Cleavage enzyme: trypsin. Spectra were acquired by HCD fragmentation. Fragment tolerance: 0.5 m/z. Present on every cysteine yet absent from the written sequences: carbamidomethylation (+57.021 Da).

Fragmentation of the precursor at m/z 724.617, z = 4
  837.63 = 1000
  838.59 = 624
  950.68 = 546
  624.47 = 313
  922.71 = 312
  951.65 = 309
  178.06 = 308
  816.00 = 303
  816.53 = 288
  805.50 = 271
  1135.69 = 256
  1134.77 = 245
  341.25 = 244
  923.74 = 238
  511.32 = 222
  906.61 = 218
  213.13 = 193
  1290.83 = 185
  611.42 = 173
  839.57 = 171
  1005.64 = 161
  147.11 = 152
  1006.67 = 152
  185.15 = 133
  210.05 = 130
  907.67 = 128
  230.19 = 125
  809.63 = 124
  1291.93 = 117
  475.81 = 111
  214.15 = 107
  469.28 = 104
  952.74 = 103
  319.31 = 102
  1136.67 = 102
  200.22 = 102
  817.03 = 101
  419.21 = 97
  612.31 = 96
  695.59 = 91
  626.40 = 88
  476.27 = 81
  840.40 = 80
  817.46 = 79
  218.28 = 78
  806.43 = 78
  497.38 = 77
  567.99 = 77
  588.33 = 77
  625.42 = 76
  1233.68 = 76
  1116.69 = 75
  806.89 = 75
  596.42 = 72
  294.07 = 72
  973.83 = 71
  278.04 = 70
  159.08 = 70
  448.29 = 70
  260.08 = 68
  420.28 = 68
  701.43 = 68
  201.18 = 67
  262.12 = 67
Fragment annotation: 147.11 [y1] | 218.28 [y2] | 319.31 [y3] | 448.29 [y4] | 611.42 [y5] | 805.50 [y7] | 906.61 [y8] | 1005.64 [y9] | 567.99 [y10²⁺] | 1233.68 [y11] | 1290.83 [y12] | 816.00 [y15²⁺] | 973.83 [y18²⁺] | 511.32 [b4] | 624.47 [b5] | 837.63 [b7] | 950.68 [b8] | 475.81 [b8²⁺] | 200.22 [y2-H2O] | 1116.69 [y10-H2O] | 596.42 [a5] | 695.59 [a6] | 809.63 [a7] | 922.71 [a8] | 625.42 [b5 isotope] | 806.43 [y7 isotope] | 838.59 [b7 isotope] | 907.67 [y8 isotope] | 951.65 [b8 isotope] | 1291.93 [y12 isotope]
Best candidate: RPQELVNLLSDPDQGVEVTGHYETAK (very high, 99%)
Elemental formula: C125H199N35O44
Cleavages seen: 16 of 25
Precursor neutral mass: 2894.439 Da